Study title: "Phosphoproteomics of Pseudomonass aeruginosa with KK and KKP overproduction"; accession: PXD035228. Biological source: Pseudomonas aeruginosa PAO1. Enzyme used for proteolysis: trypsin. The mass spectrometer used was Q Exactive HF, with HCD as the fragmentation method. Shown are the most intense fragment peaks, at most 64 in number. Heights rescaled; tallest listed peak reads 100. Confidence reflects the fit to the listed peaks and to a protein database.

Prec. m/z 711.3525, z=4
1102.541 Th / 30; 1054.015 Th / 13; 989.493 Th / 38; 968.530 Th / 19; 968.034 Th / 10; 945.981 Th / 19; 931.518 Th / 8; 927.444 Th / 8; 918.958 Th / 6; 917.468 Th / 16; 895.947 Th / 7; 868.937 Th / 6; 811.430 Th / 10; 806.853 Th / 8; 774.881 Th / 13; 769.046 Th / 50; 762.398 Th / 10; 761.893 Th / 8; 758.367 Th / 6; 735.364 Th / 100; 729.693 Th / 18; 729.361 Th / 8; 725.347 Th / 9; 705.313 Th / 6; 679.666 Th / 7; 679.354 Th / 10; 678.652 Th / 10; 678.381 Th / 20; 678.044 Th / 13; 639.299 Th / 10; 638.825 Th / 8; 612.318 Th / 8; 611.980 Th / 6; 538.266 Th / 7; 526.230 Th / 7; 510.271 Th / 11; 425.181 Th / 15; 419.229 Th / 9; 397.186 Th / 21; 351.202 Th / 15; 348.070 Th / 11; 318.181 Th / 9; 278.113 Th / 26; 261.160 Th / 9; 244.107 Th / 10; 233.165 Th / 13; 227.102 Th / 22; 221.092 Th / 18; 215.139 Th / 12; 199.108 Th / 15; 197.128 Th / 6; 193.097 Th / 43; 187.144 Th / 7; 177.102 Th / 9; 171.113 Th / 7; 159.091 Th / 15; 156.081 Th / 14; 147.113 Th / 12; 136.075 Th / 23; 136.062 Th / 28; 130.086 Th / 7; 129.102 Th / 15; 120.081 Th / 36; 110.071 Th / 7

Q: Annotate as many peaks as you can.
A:
* 147.113 = y1
* 351.202 = y3
* 638.825 = y11^2
* 761.893 = y13^2
* 811.430 = y14^2
* 868.937 = y15^2
* 917.468 = y16^2
* 611.980 = y16^3
* 945.981 = y17^2
* 989.493 = y18^2
* 1054.015 = y19^2
* 1102.541 = y20^2
* 735.364 = y20^3
* 769.046 = y21^3
* 221.092 = b2
* 278.113 = b3
* 425.181 = b4
* 538.266 = b5
* 129.102 = y1-18
* 130.086 = y1-17
* 679.354 = y12-18^2
* 193.097 = a2
* 397.186 = a4
* 510.271 = a5
* 171.113 = int. TP-28
* 187.144 = int. IT-28
* 197.128 = int. IT-18
* 199.108 = int. TP
* 215.139 = int. IT
* 227.102 = int. PE
* 233.165 = int. FI-28
* 261.160 = int. FI
* 318.181 = int. GFI
* 419.229 = int. GFIT
* 110.071 = H immonium
* 120.081 = F immonium
* 136.075 = Y immonium
* 612.318 = y16^3 isotope
* 762.398 = y13^2 isotope

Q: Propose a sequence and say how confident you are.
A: GYGFITPESGPDVFVHFRAIEGN[+0.9840]GFK
Est. probability: 0.90